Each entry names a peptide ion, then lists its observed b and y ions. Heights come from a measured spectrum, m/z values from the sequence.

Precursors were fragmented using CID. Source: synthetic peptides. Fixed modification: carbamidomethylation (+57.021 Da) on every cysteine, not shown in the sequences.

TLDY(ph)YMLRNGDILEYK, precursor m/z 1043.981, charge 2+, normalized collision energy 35
[1422.58, 1000] b11|[665.39, 720] y5|[879.40, 660] y13^2|
[1777.79, 530] b14|[552.30, 440] y4|[951.48, 400] y8|
[1136.48, 400] b8|[1535.66, 330] b12|[936.92, 280] y14^2|
[1107.58, 280] y9|[711.79, 270] b11^2|[310.18, 240] y2|
[1648.74, 230] b13|[439.22, 210] y3|[980.38, 150] b7|
[1220.66, 140] y10|[780.41, 130] y6|[1250.53, 130] b9|
[837.44, 110] y7|[768.33, 90] b12^2|[1307.55, 90] b10|
[1351.70, 90] y11|[824.88, 80] b13^2|[889.40, 80] b14^2|
[736.26, 70] b5|[867.30, 70] b6|[573.20, 60] b4|
[970.93, 60] b15^2|[1514.77, 60] y12|[1940.85, 60] b15|
[757.89, 50] y12^2|[554.29, 20] y9^2|[610.84, 20] y10^2|
[625.77, 20] b9^2|[654.28, 20] b10^2|[330.17, 10] b3

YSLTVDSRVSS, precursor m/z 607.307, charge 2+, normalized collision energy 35
[650.31, 1000] y6|[850.43, 600] y8|[749.38, 560] y7|
[963.51, 320] y9|[535.28, 200] y5|[482.26, 170] y9^2|
[564.30, 170] b5|[465.23, 140] b4|[448.25, 110] y4|
[251.10, 100] b2|[679.33, 80] b6|[1050.54, 60] y10|
[364.19, 30] b3|[525.77, 20] y10^2|[766.36, 20] b7|
[511.27, 10] b9^2

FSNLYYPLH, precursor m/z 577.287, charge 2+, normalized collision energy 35
[692.34, 1000] y5|[529.28, 662] y4|[462.23, 351] b4|
[366.21, 324] y3|[625.30, 297] b5|[919.47, 176] y7|
[805.42, 162] y6|[349.15, 135] b3|[788.36, 135] b6|
[460.24, 122] y7^2|[235.11, 54] b2|[1006.50, 54] y8|
[503.75, 27] y8^2|[998.50, 27] b8

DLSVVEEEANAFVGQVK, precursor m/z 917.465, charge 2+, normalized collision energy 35
[677.40, 1000] y6|[1403.67, 970] b13|[1157.53, 940] b11|
[862.48, 860] y8|[431.26, 810] y4|[530.33, 660] y5|
[1320.64, 560] y12|[972.45, 500] b9|[933.52, 490] y9|
[748.44, 460] y7|[1304.60, 420] b12|[1687.82, 390] b16|
[1191.60, 310] y11|[1062.56, 280] y10|[1460.69, 280] b14|
[1588.75, 280] b15|[1419.71, 240] y13|[1086.49, 200] b10|
[901.41, 170] b8|[772.37, 150] b7|[431.74, 120] y8^2|
[803.41, 120] y15^2|[859.95, 110] y16^2|[643.33, 100] b6|
[531.78, 80] y10^2|[514.29, 70] b5|[759.89, 70] y14^2|
[374.24, 50] y3|[660.83, 50] y12^2|[316.15, 40] b3|
[415.22, 20] b4|[596.30, 20] y11^2